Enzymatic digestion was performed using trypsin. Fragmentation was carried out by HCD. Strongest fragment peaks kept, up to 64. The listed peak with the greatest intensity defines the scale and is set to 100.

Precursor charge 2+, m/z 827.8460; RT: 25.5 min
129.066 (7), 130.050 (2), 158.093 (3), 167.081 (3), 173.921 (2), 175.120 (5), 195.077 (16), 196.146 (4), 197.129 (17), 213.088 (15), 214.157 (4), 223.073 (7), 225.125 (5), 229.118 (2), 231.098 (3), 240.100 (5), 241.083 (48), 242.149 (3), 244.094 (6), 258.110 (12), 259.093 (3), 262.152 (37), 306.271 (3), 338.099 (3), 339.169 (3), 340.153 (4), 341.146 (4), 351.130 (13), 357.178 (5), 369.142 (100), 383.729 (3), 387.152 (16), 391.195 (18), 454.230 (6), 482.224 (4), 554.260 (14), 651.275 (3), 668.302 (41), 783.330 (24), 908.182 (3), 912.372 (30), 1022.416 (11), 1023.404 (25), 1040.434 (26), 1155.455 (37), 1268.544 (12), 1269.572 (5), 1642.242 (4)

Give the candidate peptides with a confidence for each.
{"EEQIDQEDNYESR": 0.99}

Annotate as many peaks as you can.
- 175.120: y1
- 262.152: y2
- 391.195: y3
- 554.260: y4
- 668.302: y5
- 783.330: y6
- 912.372: y7
- 1040.434: y8
- 1155.455: y9
- 1268.544: y10
- 259.093: b2
- 387.152: b3
- 158.093: y1-NH3
- 651.275: y5-NH3
- 1022.416: y8-H2O
- 1023.404: y8-NH3
- 241.083: b2-H2O
- 369.142: b3-H2O
- 482.224: b4-H2O
- 231.098: a2
- 214.157: internal QI-CO
- 229.118: internal ID
- 240.100: internal EQ-H2O
- 242.149: internal QI
- 244.094: internal DQ
- 258.110: internal EQ
- 357.178: internal QID